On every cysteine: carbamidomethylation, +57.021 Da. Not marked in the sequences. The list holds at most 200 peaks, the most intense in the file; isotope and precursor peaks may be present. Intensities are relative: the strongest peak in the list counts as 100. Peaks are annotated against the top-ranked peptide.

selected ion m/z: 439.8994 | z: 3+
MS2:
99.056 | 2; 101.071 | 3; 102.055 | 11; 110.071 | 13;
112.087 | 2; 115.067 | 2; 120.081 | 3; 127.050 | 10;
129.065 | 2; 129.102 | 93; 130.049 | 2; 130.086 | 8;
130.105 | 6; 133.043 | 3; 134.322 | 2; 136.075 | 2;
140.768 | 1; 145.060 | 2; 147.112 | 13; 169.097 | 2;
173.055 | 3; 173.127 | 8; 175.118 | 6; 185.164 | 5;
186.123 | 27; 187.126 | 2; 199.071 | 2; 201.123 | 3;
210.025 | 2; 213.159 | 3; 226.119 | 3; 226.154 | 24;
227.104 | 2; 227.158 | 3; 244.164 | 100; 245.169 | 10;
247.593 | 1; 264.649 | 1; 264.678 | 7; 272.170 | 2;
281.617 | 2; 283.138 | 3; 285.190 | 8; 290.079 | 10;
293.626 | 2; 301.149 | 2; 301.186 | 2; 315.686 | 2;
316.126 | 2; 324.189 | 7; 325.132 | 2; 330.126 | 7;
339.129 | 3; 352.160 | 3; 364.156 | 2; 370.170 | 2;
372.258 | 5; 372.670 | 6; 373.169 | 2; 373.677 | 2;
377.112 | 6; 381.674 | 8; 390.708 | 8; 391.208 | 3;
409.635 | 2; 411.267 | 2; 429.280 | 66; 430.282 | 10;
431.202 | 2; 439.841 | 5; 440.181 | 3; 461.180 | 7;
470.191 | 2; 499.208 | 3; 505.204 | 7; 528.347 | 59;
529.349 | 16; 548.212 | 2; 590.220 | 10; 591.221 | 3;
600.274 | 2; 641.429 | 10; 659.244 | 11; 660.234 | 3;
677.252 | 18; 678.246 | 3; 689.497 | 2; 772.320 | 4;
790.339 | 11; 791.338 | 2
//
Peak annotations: y1 147.112, y2 244.164, y3 372.258, y4 429.280, y5 528.347, y5^2 264.678, y6 641.429, b2 173.055, b3 301.149, b4 461.180, b5 590.220, b6 677.252, b6^2 339.129, b7 790.339, y1-H2O 129.102, y1-NH3 130.086, y2-H2O 226.154, y4-H2O 411.267, b3-H2O 283.138, b6-H2O 659.244, b6-H2O^2 330.126, b7-H2O 772.320, a2 145.060, SL-CO internal 173.127, LV-CO internal 185.164, GK internal 186.123, SL internal 201.123, LV internal 213.159, VGK internal 285.190, CE internal 290.079, CES internal 377.112, KCES internal 505.204, imm E 102.055, imm C(cam) 133.043, y1-H2O 13C 130.105, GK internal 13C 187.126, y2-H2O 13C 227.158, y2 13C 245.169, y4 13C 430.282, y5 13C 529.349, b5 13C 591.221, b6 13C 678.246, b7 13C 791.338
Peptide: GDKCESLVGKPK
Estimated probability: 99%
Mods: only the fixed ones
Precursor mass error: +0.4 ppm
Intensity explained: 81%
Cleavages seen: 10 of 11

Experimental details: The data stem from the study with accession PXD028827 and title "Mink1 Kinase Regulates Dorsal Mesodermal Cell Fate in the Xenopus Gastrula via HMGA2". The sample was sourced from Xenopus tropicalis. Sample conditions: material: whole embryo lysate, soluble fraction; genotype: mink1 crispant; treatment: Cas9 with mink1 sgRNA injection; time: stage 12. Mass spectrometer used: LTQ Orbitrap Elite.